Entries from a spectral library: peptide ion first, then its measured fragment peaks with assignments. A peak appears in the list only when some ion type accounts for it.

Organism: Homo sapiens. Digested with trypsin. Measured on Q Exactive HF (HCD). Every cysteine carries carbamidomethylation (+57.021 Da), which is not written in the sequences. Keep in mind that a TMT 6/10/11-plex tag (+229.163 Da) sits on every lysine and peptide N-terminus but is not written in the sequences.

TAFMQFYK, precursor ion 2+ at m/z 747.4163
120.081, 18 F immonium
136.076, 10 Y immonium
230.170, 100 cleaved tag
260.107, 4 internal MQ
303.223, 15 a1+
331.218, 25 b1+
374.260, 8 a2+
376.276, 30 y1+
384.245, 3 b2-H2O+
402.255, 31 b2+
407.175, 4 internal FMQ
521.329, 13 a3+
539.339, 19 y2+
549.324, 35 b3+
652.369, 5 a4+
680.364, 20 b4+
686.407, 16 y3+
780.428, 7 a5+
797.440, 5 y4-NH3+
808.423, 25 b5+
814.465, 7 y4+
927.497, 7 a6+
945.507, 7 y5+
955.492, 7 b6+
1092.576, 5 y6+
1163.612, 4 y7+
How sure: firm, 99%

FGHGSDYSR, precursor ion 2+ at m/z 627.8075
110.072, 53 H immonium
112.087, 11 R-NH3 immonium
136.076, 32 Y immonium
158.093, 10 y1-NH3+
167.093, 14 internal GH-CO
175.119, 46 y1+
195.088, 10 internal GH
230.170, 100 cleaved tag
244.140, 5 y2-H2O+
245.124, 7 y2-NH3+
251.103, 5 internal YS
262.151, 5 y2+
314.674, 10 b4++
349.186, 5 b5-H2O++
349.243, 7 a1+
377.238, 16 b1+
397.147, 5 internal HGSD
406.698, 11 b6-H2O++
415.704, 19 b6++
425.214, 53 y3+
434.260, 18 b2+
543.324, 11 a3+
571.319, 15 b3+
684.295, 11 y6+
715.374, 5 b5+
812.390, 6 b6-H2O+
830.402, 22 b6+
878.372, 8 y8+
How sure: firm, 99%

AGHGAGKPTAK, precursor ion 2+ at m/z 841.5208
230.170, 100 cleaved tag
273.212, 16 a1+
301.207, 19 b1+
358.229, 31 b2+
376.276, 16 y1+
447.313, 17 y2+
467.293, 21 a3+
495.288, 16 b3+
552.310, 21 b4+
623.346, 16 b5+
645.413, 82 y4+
662.910, 8 y9++
680.369, 10 b6+
1009.631, 24 a7+
1037.626, 31 b7+
1059.692, 14 y6+
1187.748, 15 y8+
1324.809, 11 y9+
How sure: firm, 99%